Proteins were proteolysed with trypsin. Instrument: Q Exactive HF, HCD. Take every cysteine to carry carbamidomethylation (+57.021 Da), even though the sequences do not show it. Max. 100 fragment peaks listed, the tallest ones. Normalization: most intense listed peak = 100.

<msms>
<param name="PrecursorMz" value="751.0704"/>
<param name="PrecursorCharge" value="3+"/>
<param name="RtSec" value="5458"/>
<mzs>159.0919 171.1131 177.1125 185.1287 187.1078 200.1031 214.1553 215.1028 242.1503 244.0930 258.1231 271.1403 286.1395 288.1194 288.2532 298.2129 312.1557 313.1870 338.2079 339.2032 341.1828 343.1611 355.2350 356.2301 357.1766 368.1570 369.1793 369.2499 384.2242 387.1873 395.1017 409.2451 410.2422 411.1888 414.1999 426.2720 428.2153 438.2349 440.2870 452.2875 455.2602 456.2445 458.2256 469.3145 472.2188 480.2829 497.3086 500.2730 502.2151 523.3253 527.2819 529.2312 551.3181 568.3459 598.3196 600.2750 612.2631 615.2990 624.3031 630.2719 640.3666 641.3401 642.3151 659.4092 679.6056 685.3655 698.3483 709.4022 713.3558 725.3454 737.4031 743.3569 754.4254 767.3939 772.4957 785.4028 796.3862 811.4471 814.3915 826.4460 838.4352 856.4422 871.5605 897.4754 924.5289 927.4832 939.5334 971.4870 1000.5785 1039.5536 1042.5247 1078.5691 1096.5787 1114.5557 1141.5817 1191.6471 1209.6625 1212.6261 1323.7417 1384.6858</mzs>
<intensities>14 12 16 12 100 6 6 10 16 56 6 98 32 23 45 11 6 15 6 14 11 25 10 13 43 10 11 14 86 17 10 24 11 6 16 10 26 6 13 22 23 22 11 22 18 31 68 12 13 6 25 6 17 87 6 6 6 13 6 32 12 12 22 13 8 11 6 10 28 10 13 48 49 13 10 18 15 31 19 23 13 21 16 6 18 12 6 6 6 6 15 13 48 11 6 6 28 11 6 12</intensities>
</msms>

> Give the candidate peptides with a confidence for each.
AAQLLAWGLDGLITDAVDQIAP, 99%

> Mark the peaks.
immonium W	159.0919
y2	187.1078
b3	271.1403
int(GLD)	286.1395
int(TDA)	288.1194
int(LLA)	298.2129
int(AQL)	313.1870
int(VDQ)	343.1611
int(QLL)	355.2350
a4	356.2301
int(DQI)	357.1766
b4	384.2242
int(TDAV)	387.1873
y4-H2O	410.2422
int(AVDQ)	414.1999
int(AQLL)	426.2720
int(DQIA)	428.2153
int(VDQI)	456.2445
a5	469.3145
int(WGLD)	472.2188
b5-NH3	480.2829
b5	497.3086
b6-NH3	551.3181
b6	568.3459
b7-NH3	737.4031
b7	754.4254
b8	811.4471
b9	924.5289
b10	1039.5536
b11-H2O	1078.5691
b11	1096.5787
b12-H2O	1191.6471
b12	1209.6625

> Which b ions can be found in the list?
b3, b4, b5, b6, b7, b8, b9, b10, b11 and b12.

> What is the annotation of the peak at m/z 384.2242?
m/z 384.2242 is b4: the first 4 residues (AAQL), charge 1+.